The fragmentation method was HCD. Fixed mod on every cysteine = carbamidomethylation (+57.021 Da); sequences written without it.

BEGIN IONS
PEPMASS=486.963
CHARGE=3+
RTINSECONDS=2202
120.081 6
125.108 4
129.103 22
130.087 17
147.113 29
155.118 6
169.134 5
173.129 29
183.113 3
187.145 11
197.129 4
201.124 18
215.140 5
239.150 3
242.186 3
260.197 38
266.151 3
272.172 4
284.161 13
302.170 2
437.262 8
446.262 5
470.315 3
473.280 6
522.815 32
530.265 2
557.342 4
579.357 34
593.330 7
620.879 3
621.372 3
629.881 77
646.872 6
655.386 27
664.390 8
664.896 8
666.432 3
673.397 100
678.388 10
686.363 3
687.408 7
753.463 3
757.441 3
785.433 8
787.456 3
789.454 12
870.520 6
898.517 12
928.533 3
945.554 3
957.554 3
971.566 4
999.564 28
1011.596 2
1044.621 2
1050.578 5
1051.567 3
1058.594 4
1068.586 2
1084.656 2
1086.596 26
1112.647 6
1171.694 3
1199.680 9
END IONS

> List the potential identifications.
1) LSTLVRPVFGELK, 0.99

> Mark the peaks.
120.081 [Imm-F]; 129.103 [y1-H2O]; 130.087 [y1-NH3]; 147.113 [y1]; 169.134 [internal-PV-CO]; 173.129 [a2]; 183.113 [b2-H2O]; 187.145 [internal-TL-CO]; 197.129 [internal-PV]; 201.124 [b2]; 215.140 [internal-TL]; 242.186 [y2-H2O]; 260.197 [y2]; 284.161 [b3-H2O]; 302.170 [b3]; 446.262 [y4]; 473.280 [y8++]; 522.815 [y9++]; 530.265 [internal-PVFGE]; 579.357 [y10++]; 593.330 [y5]; 620.879 [y11-H2O++]; 621.372 [y11-NH3++]; 629.881 [y11++]; 664.390 [y12-H2O++]; 664.896 [y12-H2O++ isotope]; 673.397 [y12++]; 789.454 [y7]; 928.533 [y8-NH3]; 945.554 [y8]; 1044.621 [y9]; 1171.694 [a11]; 1199.680 [b11]

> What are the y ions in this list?
y1, y2, y4, y5, y7, y8, y9, y10, y11 and y12.

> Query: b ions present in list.
b2, b3 and b11.

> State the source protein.
Serine/threonine-protein kinase 25 (STK25, O00506), residues 358 to 370.

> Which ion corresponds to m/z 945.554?
Ion y8 is the peak at m/z 945.554: the last 8 residues (RPVFGELK), charge 1+.